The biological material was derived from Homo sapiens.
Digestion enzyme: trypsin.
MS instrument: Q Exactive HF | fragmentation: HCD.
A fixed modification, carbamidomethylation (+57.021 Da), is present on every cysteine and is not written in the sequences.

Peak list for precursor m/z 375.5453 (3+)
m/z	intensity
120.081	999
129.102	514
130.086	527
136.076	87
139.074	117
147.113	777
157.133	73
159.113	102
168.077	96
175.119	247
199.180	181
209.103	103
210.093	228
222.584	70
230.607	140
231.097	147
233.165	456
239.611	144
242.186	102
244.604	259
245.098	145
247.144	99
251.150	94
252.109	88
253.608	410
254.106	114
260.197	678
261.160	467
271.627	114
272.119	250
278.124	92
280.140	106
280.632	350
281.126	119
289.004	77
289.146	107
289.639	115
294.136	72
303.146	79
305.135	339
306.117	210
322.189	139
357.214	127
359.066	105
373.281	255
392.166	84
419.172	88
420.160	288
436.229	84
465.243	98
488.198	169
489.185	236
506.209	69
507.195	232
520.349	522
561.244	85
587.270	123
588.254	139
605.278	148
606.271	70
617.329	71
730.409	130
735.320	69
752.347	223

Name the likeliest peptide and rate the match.
MLSCLFLLK - 99%

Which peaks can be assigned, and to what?
* 120.08 = immonium F
* 129.10 = y1-H2O
* 130.09 = y1-NH3
* 147.11 = y1
* 242.19 = y2-H2O
* 260.20 = y2
* 373.28 = y3
* 520.35 = y4
* 587.27 = b5-H2O
* 605.28 = b5
* 752.35 = b6

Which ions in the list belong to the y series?
y1, y2, y3 and y4.

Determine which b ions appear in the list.
b5 and b6.